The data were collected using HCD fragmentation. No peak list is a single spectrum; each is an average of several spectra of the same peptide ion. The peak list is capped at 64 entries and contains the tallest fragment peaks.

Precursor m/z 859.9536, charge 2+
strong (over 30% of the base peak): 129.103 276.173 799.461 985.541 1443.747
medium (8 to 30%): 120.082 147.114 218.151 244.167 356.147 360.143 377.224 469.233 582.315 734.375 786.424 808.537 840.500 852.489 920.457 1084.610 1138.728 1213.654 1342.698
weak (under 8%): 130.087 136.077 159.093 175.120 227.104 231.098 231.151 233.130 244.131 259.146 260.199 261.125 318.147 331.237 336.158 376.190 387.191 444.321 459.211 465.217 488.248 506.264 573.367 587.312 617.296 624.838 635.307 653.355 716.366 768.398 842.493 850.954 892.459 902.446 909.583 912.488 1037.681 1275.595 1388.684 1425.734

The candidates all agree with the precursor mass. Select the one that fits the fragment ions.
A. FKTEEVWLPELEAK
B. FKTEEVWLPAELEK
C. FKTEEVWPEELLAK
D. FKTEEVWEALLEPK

Candidate C: FKTEEVWPEELLAK. Matched b and y fragment ions: 15 for A, 14 for B, 20 for C and 16 for D.

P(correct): 0.99
Fragment matches:
mz,ion
120.082,imm F
129.103,y1-H2O
130.087,y1-NH3
147.114,y1
159.093,imm W
218.151,y2
227.104,internal PE
231.098,internal TE
259.146,b2-NH3
276.173,b2
331.237,y3
356.147,internal PEE
360.143,internal TEE
377.224,b3
444.321,y4
459.211,internal TEEV
469.233,internal PEEL
506.264,b4
573.367,y5
582.315,internal PEELL
617.296,b5-H2O
635.307,b5
653.355,internal PEELLA
716.366,b6-H2O
734.375,b6
786.424,y13^2+
799.461,y7
850.954,parent-H2O^2+
892.459,a7
902.446,b7-H2O
920.457,b7
985.541,y8
1084.610,y9
1213.654,y10
1275.595,b10
1342.698,y11
1388.684,b11
1425.734,y12-H2O
1443.747,y12